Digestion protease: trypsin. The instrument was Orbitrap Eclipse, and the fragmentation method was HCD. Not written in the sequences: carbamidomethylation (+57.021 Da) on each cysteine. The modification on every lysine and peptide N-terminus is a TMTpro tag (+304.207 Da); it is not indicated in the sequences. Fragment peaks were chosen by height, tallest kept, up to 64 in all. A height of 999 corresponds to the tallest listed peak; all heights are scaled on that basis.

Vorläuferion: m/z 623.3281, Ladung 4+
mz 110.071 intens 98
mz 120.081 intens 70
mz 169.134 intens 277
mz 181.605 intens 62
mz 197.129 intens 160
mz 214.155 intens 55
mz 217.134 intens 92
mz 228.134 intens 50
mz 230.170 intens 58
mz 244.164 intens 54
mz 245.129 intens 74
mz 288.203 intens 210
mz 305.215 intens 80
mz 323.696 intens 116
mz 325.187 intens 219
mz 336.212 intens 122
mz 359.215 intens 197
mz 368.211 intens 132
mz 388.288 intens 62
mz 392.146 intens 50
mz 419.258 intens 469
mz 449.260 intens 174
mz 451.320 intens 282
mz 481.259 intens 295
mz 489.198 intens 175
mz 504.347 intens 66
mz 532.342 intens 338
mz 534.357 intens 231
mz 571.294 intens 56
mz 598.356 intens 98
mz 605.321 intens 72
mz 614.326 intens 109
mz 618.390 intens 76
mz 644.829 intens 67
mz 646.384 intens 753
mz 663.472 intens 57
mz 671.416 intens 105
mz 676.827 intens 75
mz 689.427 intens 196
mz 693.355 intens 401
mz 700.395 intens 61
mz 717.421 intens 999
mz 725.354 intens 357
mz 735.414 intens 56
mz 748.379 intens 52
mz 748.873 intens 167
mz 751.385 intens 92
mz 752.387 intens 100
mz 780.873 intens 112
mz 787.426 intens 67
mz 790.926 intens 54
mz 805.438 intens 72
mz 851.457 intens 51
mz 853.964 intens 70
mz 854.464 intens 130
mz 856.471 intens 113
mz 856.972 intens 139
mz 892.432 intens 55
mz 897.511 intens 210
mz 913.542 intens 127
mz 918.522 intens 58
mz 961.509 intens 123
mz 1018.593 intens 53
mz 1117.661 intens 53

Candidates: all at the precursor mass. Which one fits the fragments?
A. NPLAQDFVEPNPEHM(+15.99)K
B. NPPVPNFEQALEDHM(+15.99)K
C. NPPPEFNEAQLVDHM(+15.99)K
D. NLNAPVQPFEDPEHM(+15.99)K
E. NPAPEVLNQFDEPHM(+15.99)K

The answer is NLNAPVQPFEDPEHM(+15.99)K, option D.

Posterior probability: 99%
Fragment annotation:
- 451.320: y1
- 598.356: y2
- 735.414: y3
- 368.211: y3++
- 961.509: y5
- 481.259: y5++
- 676.827: y8++
- 725.354: y9++
- 419.258: b1
- 532.342: b2
- 646.384: b3
- 717.421: b4
- 913.542: b6
- 534.357: y2-CH4SO
- 671.416: y3-CH4SO
- 336.212: y3-CH4SO++
- 897.511: y5-CH4SO
- 449.260: y5-CH4SO++
- 644.829: y8-CH4SO++
- 693.355: y9-CH4SO++
- 780.873: y10-NH3++
- 700.395: b4-NH3
- 504.347: a2
- 618.390: a3
- 689.427: a4
- 169.134: internal PV-CO
- 197.129: internal PV
- 217.134: internal PF-CO
- 228.134: internal LN
- 245.129: internal PF
- 325.187: internal PVQ
- 392.146: internal FED
- 489.198: internal PFED
- 110.071: imm. H
- 120.081: imm. F
- 305.215: cleaved tag